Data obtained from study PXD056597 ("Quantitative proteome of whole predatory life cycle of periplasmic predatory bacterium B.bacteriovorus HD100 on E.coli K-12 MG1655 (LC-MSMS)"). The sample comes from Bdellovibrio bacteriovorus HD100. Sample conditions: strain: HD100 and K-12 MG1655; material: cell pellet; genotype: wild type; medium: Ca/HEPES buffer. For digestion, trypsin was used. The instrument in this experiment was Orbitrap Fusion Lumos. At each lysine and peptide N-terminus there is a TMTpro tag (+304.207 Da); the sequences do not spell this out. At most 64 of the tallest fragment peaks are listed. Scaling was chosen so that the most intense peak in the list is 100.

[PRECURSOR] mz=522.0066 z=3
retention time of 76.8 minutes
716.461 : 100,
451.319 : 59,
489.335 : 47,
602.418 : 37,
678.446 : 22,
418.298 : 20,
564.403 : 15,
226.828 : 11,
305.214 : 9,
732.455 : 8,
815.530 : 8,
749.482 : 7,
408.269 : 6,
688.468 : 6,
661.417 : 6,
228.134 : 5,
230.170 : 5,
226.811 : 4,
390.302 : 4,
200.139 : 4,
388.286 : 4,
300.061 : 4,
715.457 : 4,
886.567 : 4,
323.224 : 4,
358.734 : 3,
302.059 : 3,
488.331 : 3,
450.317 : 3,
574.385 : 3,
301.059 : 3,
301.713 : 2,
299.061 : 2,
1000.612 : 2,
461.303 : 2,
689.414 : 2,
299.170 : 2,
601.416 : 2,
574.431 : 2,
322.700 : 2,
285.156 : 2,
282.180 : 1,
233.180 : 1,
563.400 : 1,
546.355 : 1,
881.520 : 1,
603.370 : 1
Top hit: LALNVANIK
Certainty: 95%
Mods: only the fixed ones | Monoisotopic mass: 1563.0005 Da | Share of listed intensity explained: 82% | Source protein: Putative dehydrogenase (Bd3160, Q6MIJ6) | Position in protein: 171-179 | Species: Bdellovibrio bacteriovorus | Measured neutral mass: 1562.998 Da | Order taken from the database: none
Interpreted peaks: 716.461: b4, 451.319: y1, 489.335: b2, 602.418: b3, 678.446: y3, 418.298: b1, 564.403: y2, 305.214: tag ion, 732.455: y4-NH3, 815.530: b5, 749.482: y4, 688.468: a4, 661.417: y3-NH3, 228.134: internal-LN, 390.302: a1, 200.139: internal-LN-CO, 886.567: b6, 1000.612: b7, 299.170: internal-ALN, 285.156: internal-NVA